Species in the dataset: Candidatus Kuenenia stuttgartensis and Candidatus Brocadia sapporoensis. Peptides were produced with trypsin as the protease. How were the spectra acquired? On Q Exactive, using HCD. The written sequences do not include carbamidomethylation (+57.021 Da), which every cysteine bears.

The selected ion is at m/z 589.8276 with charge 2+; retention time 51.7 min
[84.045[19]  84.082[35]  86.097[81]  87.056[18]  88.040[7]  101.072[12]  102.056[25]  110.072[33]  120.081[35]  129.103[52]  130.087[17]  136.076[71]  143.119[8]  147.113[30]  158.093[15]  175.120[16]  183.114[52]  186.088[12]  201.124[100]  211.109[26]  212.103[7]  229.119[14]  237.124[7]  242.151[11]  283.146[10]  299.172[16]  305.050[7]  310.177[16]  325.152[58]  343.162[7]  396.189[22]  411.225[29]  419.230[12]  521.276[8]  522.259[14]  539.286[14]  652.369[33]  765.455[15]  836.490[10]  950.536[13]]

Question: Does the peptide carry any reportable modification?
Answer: None to report.

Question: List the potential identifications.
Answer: EVNALLQTYK
Conf.: 0.99
Other contenders: none

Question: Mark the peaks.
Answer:
E-H2O immonium	84.045
K-NH3 immonium	84.082
L/I immonium	86.097
N immonium	87.056
Q immonium	101.072
a1+	102.056
y1-H2O+	129.103
y1-NH3+	130.087
Y immonium	136.076
y1+	147.113
int. NA-CO	158.093
int. NA	186.088
a2+	201.124
b2-H2O+	211.109
b2+	229.119
int. LQ	242.151
int. NAL	299.172
y2+	310.177
b3-H2O+	325.152
b3+	343.162
b4-H2O+	396.189
y3+	411.225
y4-H2O+	521.276
y4-NH3+	522.259
y4+	539.286
y5+	652.369
y6+	765.455
y7+	836.490
y8+	950.536

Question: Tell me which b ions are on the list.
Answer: b2 and b3.

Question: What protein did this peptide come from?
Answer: Peptidyl-prolyl cis-trans isomerase ppiD (psrA, Q1Q5X6, Kuenenia stuttgartiensis), residues 110 to 119.